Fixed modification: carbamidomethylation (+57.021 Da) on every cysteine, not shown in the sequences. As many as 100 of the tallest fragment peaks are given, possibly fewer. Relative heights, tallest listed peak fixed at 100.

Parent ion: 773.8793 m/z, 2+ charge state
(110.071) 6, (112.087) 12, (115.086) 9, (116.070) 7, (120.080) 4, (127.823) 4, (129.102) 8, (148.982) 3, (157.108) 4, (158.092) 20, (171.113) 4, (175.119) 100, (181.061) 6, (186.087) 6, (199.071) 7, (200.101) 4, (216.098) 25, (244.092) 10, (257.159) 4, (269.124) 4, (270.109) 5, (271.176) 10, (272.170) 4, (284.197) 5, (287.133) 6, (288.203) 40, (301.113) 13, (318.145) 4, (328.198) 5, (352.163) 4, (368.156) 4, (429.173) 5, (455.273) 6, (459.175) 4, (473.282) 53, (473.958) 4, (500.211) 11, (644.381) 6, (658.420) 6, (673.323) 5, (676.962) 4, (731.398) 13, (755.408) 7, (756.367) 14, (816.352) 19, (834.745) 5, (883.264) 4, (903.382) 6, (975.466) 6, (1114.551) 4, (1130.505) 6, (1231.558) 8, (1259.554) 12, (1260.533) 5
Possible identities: {"SQAEREDSINEIR": "99%"}
Modified residues: none
Theoretical neutral mass: 1545.7383 Da
Error: +3.7 ppm
Explained intensity: 58%
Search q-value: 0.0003
Ions assigned: 175.12 (y1), 288.20 (y2), 216.10 (b2), 158.09 (y1-NH3), 816.35 (b7), 731.40 (y6), 112.09 (imm(R-NH3)), 1259.55 (b11), 244.09 (internal-NE), 271.18 (y2-NH3), 1231.56 (a11), 199.07 (b2-NH3), 903.38 (b8), 287.13 (b3), 975.47 (y8), 1130.51 (b10), 644.38 (y5), 270.11 (b3-NH3), 157.11 (y1-H2O), 1114.55 (y9-NH3), 200.10 (internal-QA), 269.12 (b3-H2O)

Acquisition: The sample was obtained from Chlamydomonas reinhardtii. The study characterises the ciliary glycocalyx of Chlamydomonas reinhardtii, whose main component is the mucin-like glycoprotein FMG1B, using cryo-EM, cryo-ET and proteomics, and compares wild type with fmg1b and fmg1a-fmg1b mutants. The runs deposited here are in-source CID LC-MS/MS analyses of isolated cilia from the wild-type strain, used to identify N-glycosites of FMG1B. Conditions of this sample: strain: M32; genotype: wild type; material: isolated cilia. Proteins were digested with trypsin. How were the spectra acquired? On Q Exactive HF, using HCD.